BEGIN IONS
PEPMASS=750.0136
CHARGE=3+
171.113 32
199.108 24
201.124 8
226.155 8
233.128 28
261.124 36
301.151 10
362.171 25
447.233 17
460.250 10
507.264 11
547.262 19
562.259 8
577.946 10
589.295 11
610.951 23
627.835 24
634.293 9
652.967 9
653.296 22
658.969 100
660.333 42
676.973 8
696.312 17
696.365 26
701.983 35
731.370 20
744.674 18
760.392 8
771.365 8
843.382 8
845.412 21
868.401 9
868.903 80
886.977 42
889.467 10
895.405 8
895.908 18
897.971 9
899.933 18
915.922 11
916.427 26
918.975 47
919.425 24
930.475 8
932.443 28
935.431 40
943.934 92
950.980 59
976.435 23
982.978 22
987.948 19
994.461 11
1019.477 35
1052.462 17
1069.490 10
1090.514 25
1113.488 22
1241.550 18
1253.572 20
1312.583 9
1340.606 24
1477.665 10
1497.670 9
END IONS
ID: YPTPPSQHSYASSNAAERTPS - near certain
Modifications: none; Monoisotopic mass: 2247.0192 Da; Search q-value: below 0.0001; Source protein: Neurogenic locus notch homolog protein 2 (Notch2, O35516); Location: 2385-2405; Measured neutral mass: 2247.019 Da; Residues the ladder does not order: Y1-P2, P5-Q7, R18-S21
Peak assignments: a2 = 233.128; b2 = 261.124; b3 = 362.171; y4 = 460.250; int(PPSQH) = 547.262; y5 = 589.295; int(PPSQHS) = 634.293; y6 = 660.333; y7 = 731.370; b7 = 771.365; y8 = 845.412; y17++ = 895.405; y9 = 932.443; y18-NH3++ = 935.431; y18++ = 943.934; y19++ = 994.461; y10 = 1019.477; y11 = 1090.514; y12 = 1253.572; y13 = 1340.606; y14 = 1477.665

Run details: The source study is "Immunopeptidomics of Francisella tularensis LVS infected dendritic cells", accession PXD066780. The study identifies MHC class II peptides from Francisella tularensis presented by mouse bone marrow-derived dendritic cells infected with the LVS strain or its dsbA deletion mutant, with lipopolysaccharide-stimulated uninfected cells as controls. It also compares the proteomes of in vitro cultured LVS and LVS dsbA mutant bacteria by label-free quantitation. Digestion protocol: none (no protease). Acquired on Q Exactive.